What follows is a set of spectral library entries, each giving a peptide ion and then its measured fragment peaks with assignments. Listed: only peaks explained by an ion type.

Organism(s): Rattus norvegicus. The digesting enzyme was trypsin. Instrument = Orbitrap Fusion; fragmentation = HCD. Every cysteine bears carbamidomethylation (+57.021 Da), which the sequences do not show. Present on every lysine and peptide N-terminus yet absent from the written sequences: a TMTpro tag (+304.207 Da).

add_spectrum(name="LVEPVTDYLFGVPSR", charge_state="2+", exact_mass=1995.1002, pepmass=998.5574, mz=np.array([120.0810, 136.0757, 157.0970, 158.0924, 169.1335, 175.1190, 185.0920, 197.1284, 229.1181, 262.1508, 277.1542, 280.1653, 298.1761, 305.2141, 341.1928, 342.1769, 359.2034, 380.1452, 390.3032, 413.2029, 418.2981, 458.2719, 489.3718, 515.2935, 517.3667, 576.2660, 618.4144, 646.4093, 662.3618, 689.3497, 775.4451, 842.5302, 920.5001, 938.5090, 1053.5361, 1058.6056, 1154.5835, 1221.6683, 1350.7043, 1461.7319, 1479.7468, 1578.8154]), int=np.array([74, 110, 28, 41, 53, 129, 47, 47, 28, 26, 26, 47, 37, 349, 28, 227, 218, 31, 410, 106, 860, 40, 67, 115, 370, 41, 65, 402, 80, 48, 50, 58, 31, 999, 50, 109, 56, 36, 476, 60, 84, 170]), label=["F immonium", "Y immonium", "internal-GV", "y1-NH3", "internal-PV-CO", "y1", "internal-PS", "internal-PV", "internal-VE", "y2", "internal-YL", "internal-PVT-H2O", "internal-PVT", "tag ion", "y3-H2O", "y3-NH3", "y3", "internal-TDY", "a1", "internal-PVTD", "b1", "y4", "a2", "y5", "b2", "internal-PVTDY", "a3", "b3", "y6", "internal-PVTDYL", "y7", "b5", "y8-H2O", "y8", "y9", "b7", "y10", "b8", "y12", "y13-H2O", "y13", "y14"])
Estimated probability: 99%

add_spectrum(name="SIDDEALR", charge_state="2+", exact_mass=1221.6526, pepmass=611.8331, mz=np.array([157.1084, 157.1335, 158.0923, 175.1189, 185.1284, 201.0869, 217.0816, 231.0610, 245.0767, 271.1763, 288.2026, 305.2144, 316.1136, 342.2133, 359.2396, 360.1035, 364.2508, 392.2460, 431.1405, 470.2719, 471.2553, 473.1878, 477.3355, 488.2823, 505.3302, 585.2983, 586.2824, 603.3093, 620.3571, 701.3088, 718.3364, 735.3840, 831.4194, 836.4307, 864.4264, 907.4664, 935.4639]), int=np.array([28, 63, 207, 727, 41, 59, 18, 25, 78, 154, 53, 47, 93, 51, 458, 30, 29, 149, 47, 98, 41, 21, 26, 999, 70, 21, 51, 669, 159, 28, 51, 348, 28, 34, 226, 29, 144]), label=["y1-H2O", "internal-AL-CO", "y1-NH3", "y1", "internal-AL", "internal-EA", "internal-DE-CO", "internal-DD", "internal-DE", "y2-NH3", "y2", "tag ion", "internal-DEA", "y3-NH3", "y3", "internal-DDE", "a1", "b1", "internal-DDEA", "y4-H2O", "y4-NH3", "internal-IDDE", "a2", "y4", "b2", "y5-H2O", "y5-NH3", "y5", "b3", "y6-NH3", "y6", "b4", "y7", "a5", "b5", "a6", "b6"])
Estimated probability: 99%

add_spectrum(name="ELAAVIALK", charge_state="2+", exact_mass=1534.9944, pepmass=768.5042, mz=np.array([185.1284, 242.1499, 256.1654, 284.1966, 305.2141, 355.2336, 406.2619, 434.2568, 451.3196, 519.3460, 547.3409, 564.4035, 590.3831, 618.3781, 635.4407, 661.4199, 689.4153, 748.5246, 760.4878, 788.4836, 847.5942, 901.5679, 918.6293, 972.6047, 989.6678, 1085.6858, 1102.7494]), int=np.array([46, 36, 57, 49, 297, 95, 238, 884, 928, 89, 455, 389, 60, 611, 417, 64, 999, 257, 83, 779, 103, 304, 42, 254, 44, 29, 35]), label=["internal-LA", "internal-AAV", "internal-LAA", "internal-AVI", "tag ion", "internal-LAAV", "a1", "b1", "y1", "a2", "b2", "y2", "a3", "b3", "y3", "a4", "b4", "y4", "a5", "b5", "y5", "b6", "y6", "b7", "y7", "b8", "y8"])
Estimated probability: 99%

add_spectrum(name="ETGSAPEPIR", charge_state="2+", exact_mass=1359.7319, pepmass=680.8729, mz=np.array([158.0925, 175.1189, 183.1492, 199.1079, 211.1441, 227.1025, 271.1764, 288.2030, 305.2142, 324.1552, 367.2448, 368.2289, 385.2553, 406.2616, 434.2567, 437.2392, 535.3049, 592.3249, 594.3243, 611.3506, 661.3472, 722.4020, 732.3849, 750.3947, 769.4195, 826.4422, 927.4892, 948.4940, 976.4908]), int=np.array([107, 569, 230, 58, 143, 100, 41, 38, 147, 51, 40, 475, 999, 120, 380, 41, 69, 59, 151, 226, 74, 86, 73, 345, 57, 125, 352, 81, 204]), label=["y1-NH3", "y1", "internal-PI-CO", "internal-PE-CO", "internal-PI", "internal-PE", "y2-NH3", "y2", "tag ion", "internal-PEP", "y3-H2O", "y3-NH3", "y3", "a1", "b1", "internal-PEPI", "b2", "b3", "y5-NH3", "y5", "b4-H2O", "a5", "b5-H2O", "b5", "y7", "y8", "y9", "a7", "b7"])
Estimated probability: 99%

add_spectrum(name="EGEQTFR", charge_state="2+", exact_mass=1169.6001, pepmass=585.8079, mz=np.array([120.0810, 157.1083, 158.0923, 175.1189, 187.0712, 212.1029, 221.1283, 230.1134, 240.0978, 249.1230, 258.1082, 297.1189, 305.1604, 305.2139, 315.1294, 322.1869, 406.2080, 406.2618, 416.1771, 423.2345, 434.2565, 491.2780, 533.2826, 534.2667, 551.2932, 592.3255, 620.3207, 720.3289, 720.3832, 737.3571, 748.3790, 821.4326, 831.4161, 849.4272]), int=np.array([598, 54, 391, 999, 165, 133, 193, 73, 56, 101, 50, 63, 259, 80, 126, 250, 93, 89, 90, 150, 388, 198, 128, 134, 691, 148, 545, 56, 61, 941, 365, 60, 131, 105]), label=["F immonium", "y1-H2O", "y1-NH3", "y1", "internal-GE", "internal-QT-H2O", "internal-TF-CO", "internal-QT", "internal-EQ-H2O", "internal-TF", "internal-EQ", "internal-GEQ-H2O", "y2-NH3", "tag ion", "internal-GEQ", "y2", "y3-NH3", "a1", "internal-GEQT", "y3", "b1", "b2", "y4-H2O", "y4-NH3", "y4", "a3", "b3", "y6-NH3", "a4", "y6", "b4", "a5", "b5-H2O", "b5"])
Estimated probability: 99%

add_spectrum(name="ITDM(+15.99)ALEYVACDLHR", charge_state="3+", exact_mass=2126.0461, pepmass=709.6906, mz=np.array([136.0756, 157.1335, 158.0924, 175.1188, 185.1284, 215.1389, 243.1334, 251.1501, 263.0693, 265.1181, 293.1126, 305.2142, 312.1774, 347.1009, 364.1168, 390.3035, 418.2978, 425.2614, 501.3358, 519.3461, 540.2884, 634.3725, 700.3188, 717.4102, 771.3563, 781.4080, 788.4471, 824.4494, 852.4451, 870.4246, 901.5286, 1030.5717, 1033.4856, 1094.5684, 1162.5300]), int=np.array([525, 99, 82, 524, 69, 77, 139, 77, 164, 101, 63, 265, 93, 75, 246, 140, 780, 478, 55, 218, 127, 999, 238, 211, 701, 414, 323, 97, 800, 295, 64, 71, 222, 79, 151]), label=["Y immonium", "internal-AL-CO", "y1-NH3", "y1", "internal-AL", "internal-LE-CO", "internal-LE", "internal-LH", "internal-DM(+15.99)", "internal-EY-CO", "internal-EY", "tag ion", "y2", "internal-ACD", "internal-TDM(+15.99)", "a1", "b1", "y3", "b2-H2O", "b2", "y4", "b3", "y5", "b4-CH4SO", "y6", "b4", "b5-CH4SO", "a5", "b5", "y7", "b6-CH4SO", "b7-CH4SO", "y8", "b7", "y9"])
Estimated probability: 99%